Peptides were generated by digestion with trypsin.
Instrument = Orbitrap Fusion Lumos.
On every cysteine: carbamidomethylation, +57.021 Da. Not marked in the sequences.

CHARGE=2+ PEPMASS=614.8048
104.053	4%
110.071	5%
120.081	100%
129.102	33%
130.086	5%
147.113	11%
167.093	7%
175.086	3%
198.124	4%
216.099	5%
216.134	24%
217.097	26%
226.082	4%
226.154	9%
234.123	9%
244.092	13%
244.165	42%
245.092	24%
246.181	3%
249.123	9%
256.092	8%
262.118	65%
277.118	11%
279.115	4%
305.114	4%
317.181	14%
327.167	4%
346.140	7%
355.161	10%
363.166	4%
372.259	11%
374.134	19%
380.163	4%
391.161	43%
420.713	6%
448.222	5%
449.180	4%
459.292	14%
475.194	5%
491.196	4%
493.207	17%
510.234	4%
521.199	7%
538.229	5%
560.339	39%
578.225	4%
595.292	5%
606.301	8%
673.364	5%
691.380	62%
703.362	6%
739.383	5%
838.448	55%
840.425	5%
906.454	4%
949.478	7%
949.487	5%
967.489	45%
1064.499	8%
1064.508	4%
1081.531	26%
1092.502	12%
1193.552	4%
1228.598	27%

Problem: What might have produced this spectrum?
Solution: FNEFMTSKPK (confidence 99%)

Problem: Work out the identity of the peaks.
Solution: 104.053 -> immonium M; 120.081 -> immonium F; 129.102 -> y1-H2O+; 130.086 -> y1-NH3+; 147.113 -> y1+; 198.124 -> int. SK-H2O; 216.099 -> int. NE-CO; 216.134 -> int. SK; 226.082 -> int. NE-H2O; 226.154 -> y2-H2O+; 234.123 -> a2+; 244.092 -> int. NE; 244.165 -> y2+; 245.092 -> b2-NH3+; 249.123 -> int. EF-CO; 262.118 -> b2+; 277.118 -> int. EF; 279.115 -> int. FM; 317.181 -> int. TSK; 363.166 -> a3+; 372.259 -> y3+; 374.134 -> b3-NH3+; 380.163 -> int. FMT; 391.161 -> b3+; 448.222 -> int. MTSK; 459.292 -> y4+; 510.234 -> a4+; 521.199 -> b4-NH3+; 538.229 -> b4+; 560.339 -> y5+; 673.364 -> y6-H2O+; 691.380 -> y6+; 838.448 -> y7+; 949.478 -> y8-H2O+; 967.489 -> y8+; 1064.508 -> y9-NH3+; 1081.531 -> y9+; 1228.598 -> p+

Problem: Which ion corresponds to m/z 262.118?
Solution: Assignment for m/z 262.118: b2+, i.e. the first 2 residues (FN), charge 1+.

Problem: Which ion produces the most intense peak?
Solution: The signal at m/z 120.081 is annotated immonium F: the immonium ion of phenylalanine.

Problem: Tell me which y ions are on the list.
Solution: y1, y2, y3, y4, y5, y6, y7, y8 and y9.